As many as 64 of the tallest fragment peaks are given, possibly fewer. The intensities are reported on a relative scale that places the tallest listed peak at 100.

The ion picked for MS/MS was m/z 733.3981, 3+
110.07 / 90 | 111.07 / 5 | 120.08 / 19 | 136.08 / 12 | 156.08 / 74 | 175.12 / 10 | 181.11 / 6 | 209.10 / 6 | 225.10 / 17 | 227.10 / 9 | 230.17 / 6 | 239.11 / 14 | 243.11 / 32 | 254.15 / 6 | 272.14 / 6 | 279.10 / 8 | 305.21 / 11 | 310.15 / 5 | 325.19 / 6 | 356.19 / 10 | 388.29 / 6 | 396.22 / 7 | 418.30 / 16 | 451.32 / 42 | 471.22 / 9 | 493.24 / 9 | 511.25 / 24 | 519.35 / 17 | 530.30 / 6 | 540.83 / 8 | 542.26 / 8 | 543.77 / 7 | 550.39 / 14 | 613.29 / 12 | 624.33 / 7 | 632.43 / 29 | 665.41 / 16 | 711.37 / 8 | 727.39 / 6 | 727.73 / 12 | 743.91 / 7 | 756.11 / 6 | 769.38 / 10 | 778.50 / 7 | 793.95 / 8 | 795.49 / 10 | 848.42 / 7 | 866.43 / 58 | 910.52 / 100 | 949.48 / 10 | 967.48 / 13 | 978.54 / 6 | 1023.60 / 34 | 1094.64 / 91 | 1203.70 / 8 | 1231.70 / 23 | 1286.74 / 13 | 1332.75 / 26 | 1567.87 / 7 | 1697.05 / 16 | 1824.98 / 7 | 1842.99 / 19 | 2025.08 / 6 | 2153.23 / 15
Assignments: 156.08 is y(1) | 243.11 is y(2) | 356.19 is y(3) | 471.22 is y(4) | 542.26 is y(5) | 613.29 is y(6) | 769.38 is y(8) | 866.43 is y(9) | 967.48 is y(10) | 418.30 is b(1) | 519.35 is b(2) | 632.43 is b(3) | 795.49 is b(4) | 910.52 is b(5) | 1023.60 is b(6) | 1094.64 is b(7) | 1231.70 is b(8) | 1332.75 is b(9) | 743.91 is b(11)++ | 1842.99 is b(15) | 978.54 is b(16)++ | 225.10 is y(2)-H2O | 848.42 is y(9)-H2O | 543.77 is y(11)-H2O++ | 1567.87 is b(12)-H2O | 1824.98 is b(15)-H2O | 2025.08 is b(17)-H2O | 1203.70 is a(8) | 727.39 is p-H2O+++ | 727.73 is p-NH3+++ | 181.11 is AH-CO internal | 209.10 is AH internal | 239.11 is HT internal | 254.15 is PGV internal | 279.10 is YD internal | 310.15 is AHT internal | 325.19 is PGVA internal | 396.22 is PGVAA internal | 511.25 is PGVAAD internal | 110.07 is Imm-H | 136.08 is Imm-Y | 305.21 is cleaved tag
Best hit: [TMTpro]-LTLYDIAHTPGVAADLSH (prob. 0.99)
Molecular formula: C93[13C]7H157N23[15N]2O30
Theoretical neutral mass: 2197.1704 Da
Error: +1.0 ppm
Bonds covered: 17 of 17
Measured neutral mass: 2197.172 Da
Residues whose order the peaks leave open: none

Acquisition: Sample organism: Mus musculus. The sample: strain: C57BL/6J; genotype: wild type; mixed in run: ages 6, 15, 24 and 30 months. Proteolytic enzyme: trypsin. Acquired on Orbitrap Fusion Lumos.